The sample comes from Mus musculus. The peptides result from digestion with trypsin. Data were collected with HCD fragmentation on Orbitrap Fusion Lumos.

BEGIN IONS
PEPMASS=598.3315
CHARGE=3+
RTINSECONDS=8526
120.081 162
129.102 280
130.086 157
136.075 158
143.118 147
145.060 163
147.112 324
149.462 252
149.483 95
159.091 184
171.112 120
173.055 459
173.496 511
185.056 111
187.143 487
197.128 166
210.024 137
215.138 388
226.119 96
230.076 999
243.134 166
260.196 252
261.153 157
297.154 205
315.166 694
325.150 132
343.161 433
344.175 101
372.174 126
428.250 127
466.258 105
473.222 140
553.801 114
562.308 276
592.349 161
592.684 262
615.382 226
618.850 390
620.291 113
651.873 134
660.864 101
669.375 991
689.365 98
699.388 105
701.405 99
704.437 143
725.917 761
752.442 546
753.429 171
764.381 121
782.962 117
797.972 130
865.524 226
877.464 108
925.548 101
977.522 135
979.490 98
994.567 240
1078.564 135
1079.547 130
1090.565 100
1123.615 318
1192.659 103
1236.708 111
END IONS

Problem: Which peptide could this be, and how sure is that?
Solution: N[+0.9840]GGLITLEELHQQVLK
Confidence: 0.98

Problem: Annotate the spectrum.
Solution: 129.102: y1-H2O, 130.086: y1-NH3, 143.118: internal GL-CO, 145.060: a2, 147.112: y1, 171.112: internal GL, 173.055: b2, 187.143: internal IT-CO, 197.128: internal IT-H2O, 215.138: internal IT, 230.076: b3, 243.134: internal LE, 260.196: y2, 315.166: a4, 325.150: b4-H2O, 343.161: b4, 372.174: internal LEE, 473.222: internal TLEE, 553.801: y9-NH3++, 562.308: y9++, 615.382: y5, 618.850: y10++, 660.864: y11-NH3++, 669.375: y11++, 725.917: y12++, 752.442: y6, 865.524: y7, 994.567: y8, 1123.615: y9